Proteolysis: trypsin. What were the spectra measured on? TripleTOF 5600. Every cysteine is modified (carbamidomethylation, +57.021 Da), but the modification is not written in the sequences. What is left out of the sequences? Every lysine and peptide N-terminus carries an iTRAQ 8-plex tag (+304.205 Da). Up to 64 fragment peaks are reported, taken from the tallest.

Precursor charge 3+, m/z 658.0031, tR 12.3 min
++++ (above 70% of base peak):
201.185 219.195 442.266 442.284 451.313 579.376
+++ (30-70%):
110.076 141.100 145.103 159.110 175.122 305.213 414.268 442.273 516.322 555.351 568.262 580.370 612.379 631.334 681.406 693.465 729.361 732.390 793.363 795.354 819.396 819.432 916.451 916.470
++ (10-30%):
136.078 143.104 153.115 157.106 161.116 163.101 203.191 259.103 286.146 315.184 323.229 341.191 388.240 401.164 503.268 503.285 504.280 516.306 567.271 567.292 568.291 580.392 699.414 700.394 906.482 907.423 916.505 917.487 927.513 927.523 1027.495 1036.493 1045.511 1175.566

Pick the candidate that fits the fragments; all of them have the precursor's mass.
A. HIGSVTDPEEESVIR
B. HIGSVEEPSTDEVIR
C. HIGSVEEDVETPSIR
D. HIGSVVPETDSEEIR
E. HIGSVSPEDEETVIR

HIGSVEEPSTDEVIR, listed as B.

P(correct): 0.99
Labelled peaks: y8 = 916.470, whole tag = 305.213, y1 = 175.122, y6 = 732.390, b4-H2O = 681.406, b1 = 442.273, b2 = 555.351, y5 = 631.334, b3 = 612.379, y7 = 819.432, y9-H2O = 1027.495, b4 = 699.414, y9 = 1045.511, y4 = 516.306, b6 = 927.523